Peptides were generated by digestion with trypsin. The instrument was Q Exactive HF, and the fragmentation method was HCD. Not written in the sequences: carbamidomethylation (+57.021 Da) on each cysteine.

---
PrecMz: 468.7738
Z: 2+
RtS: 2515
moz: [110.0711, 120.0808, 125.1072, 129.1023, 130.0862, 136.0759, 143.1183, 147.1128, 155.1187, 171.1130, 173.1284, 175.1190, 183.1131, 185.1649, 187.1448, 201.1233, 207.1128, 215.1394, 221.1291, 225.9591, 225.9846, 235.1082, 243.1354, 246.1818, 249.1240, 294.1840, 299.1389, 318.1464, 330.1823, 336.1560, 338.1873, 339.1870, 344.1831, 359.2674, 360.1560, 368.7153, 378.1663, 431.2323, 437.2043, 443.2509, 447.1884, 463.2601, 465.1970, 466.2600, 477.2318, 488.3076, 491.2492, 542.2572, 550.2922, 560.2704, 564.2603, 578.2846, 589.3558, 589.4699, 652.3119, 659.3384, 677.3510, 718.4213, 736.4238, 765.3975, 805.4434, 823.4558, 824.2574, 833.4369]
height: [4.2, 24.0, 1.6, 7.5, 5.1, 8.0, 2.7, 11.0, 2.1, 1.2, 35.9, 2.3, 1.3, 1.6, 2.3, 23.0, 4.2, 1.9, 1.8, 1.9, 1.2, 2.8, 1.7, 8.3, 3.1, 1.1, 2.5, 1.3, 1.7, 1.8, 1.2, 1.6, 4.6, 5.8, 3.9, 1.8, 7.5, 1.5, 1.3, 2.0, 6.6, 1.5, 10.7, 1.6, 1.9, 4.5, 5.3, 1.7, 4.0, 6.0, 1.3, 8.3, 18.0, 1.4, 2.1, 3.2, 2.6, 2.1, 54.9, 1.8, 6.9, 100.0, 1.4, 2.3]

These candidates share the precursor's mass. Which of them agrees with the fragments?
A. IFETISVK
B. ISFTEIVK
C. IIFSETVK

ISFTEIVK, candidate B.

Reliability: 0.99
Assignments:
immonium F: 120.0808
y1-H2O: 129.1023
y1-NH3: 130.0862
y1: 147.1128
a2: 173.1284
b2-H2O: 183.1131
b2: 201.1233
SF-CO internal: 207.1128
EI-CO internal: 215.1394
FT-CO internal: 221.1291
SF internal: 235.1082
EI internal: 243.1354
y2: 246.1818
FT internal: 249.1240
SFT-H2O internal: 318.1464
b3-H2O: 330.1823
SFT internal: 336.1560
TEI internal: 344.1831
y3: 359.2674
FTE-H2O internal: 360.1560
y6^2: 368.7153
FTE internal: 378.1663
b4-H2O: 431.2323
TEIV internal: 443.2509
SFTE internal: 465.1970
y4: 488.3076
FTEI internal: 491.2492
b5-H2O: 560.2704
b5: 578.2846
y5: 589.3558
y6: 736.4238
y7-H2O: 805.4434
y7: 823.4558